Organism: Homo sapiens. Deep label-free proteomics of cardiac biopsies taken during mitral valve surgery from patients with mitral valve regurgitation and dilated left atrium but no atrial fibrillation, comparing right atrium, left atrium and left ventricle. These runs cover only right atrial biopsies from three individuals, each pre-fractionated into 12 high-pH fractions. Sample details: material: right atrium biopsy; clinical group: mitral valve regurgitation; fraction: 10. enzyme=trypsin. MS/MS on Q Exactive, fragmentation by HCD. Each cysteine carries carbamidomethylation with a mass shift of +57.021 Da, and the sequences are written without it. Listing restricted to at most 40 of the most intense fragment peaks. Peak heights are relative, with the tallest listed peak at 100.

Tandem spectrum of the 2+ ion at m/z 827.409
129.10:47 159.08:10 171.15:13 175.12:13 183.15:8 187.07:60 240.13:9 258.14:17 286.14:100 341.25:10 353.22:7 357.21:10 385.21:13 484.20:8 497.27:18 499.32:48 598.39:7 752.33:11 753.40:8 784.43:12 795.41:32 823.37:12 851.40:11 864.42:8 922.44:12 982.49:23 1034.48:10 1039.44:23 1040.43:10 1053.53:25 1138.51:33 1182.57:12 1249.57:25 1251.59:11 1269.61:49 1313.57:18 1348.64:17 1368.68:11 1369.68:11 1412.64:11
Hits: {"KLVSQEEM[+15.9949]EFIQ[+0.9840]R": 0.40, "KLVSQ[+0.9840]EEM[+15.9949]EFIQR": 0.20, "something unlisted": 0.40}
Measured neutral mass: 1652.803 Da
Fragment matches for the leading candidate: 175.12 y1+, 1313.57 y10+, 1412.64 y11+, 341.25 b3+, 823.37 y6-NH3+, 1034.48 y8-CH4SO+, 1249.57 y10-CH4SO+, 1348.64 y11-CH4SO+, 795.41 precursor-CH4SO++